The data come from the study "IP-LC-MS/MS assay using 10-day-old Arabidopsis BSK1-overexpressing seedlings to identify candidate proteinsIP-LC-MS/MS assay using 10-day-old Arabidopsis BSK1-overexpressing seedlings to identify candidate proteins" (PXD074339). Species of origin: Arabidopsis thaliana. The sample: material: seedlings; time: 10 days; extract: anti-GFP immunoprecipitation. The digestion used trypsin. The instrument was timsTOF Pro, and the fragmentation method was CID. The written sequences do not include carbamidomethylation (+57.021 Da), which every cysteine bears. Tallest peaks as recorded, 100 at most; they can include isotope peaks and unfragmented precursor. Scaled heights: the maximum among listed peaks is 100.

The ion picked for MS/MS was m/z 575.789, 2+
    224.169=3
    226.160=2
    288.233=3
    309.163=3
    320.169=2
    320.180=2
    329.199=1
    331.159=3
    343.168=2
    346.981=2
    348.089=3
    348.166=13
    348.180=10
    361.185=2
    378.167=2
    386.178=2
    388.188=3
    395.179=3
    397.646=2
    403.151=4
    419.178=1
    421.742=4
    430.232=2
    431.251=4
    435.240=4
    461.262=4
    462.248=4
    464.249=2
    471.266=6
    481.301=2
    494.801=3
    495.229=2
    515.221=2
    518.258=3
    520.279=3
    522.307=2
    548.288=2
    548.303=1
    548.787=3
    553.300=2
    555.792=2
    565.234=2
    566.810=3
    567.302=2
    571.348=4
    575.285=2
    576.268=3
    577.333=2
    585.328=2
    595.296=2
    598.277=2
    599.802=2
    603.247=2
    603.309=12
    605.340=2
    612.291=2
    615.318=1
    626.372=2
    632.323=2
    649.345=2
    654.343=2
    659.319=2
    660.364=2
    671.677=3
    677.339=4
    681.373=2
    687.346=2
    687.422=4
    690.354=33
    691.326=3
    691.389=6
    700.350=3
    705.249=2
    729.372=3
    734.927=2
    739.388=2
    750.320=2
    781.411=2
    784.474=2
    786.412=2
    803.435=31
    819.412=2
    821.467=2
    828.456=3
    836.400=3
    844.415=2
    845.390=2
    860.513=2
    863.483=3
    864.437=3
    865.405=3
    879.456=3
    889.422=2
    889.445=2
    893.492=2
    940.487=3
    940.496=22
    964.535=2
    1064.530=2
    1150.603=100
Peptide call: [Gln->pyro-Glu]-QVHLSEGEIR
Conf.: 0.85
Next best: n/a
PTMs: cyclisation to pyroglutamate on the N-terminus
Share of listed intensity explained: 24%
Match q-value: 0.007
Protein: Serine/threonine-protein phosphatase PP1 isozyme 1 (TOPP1, P30366)
Measured neutral mass: 1149.563 Da
Annotated peaks: 690.354 is y6 | 803.435 is y7 | 348.166 is b3 | 603.309 is y5 | 677.339 is b6 | 940.487 is y8 | 520.279 is y9 2+ | 548.288 is b5 | 320.169 is a3 | 845.390 is b8-H2O | 786.412 is y7-NH3 | 659.319 is b6-H2O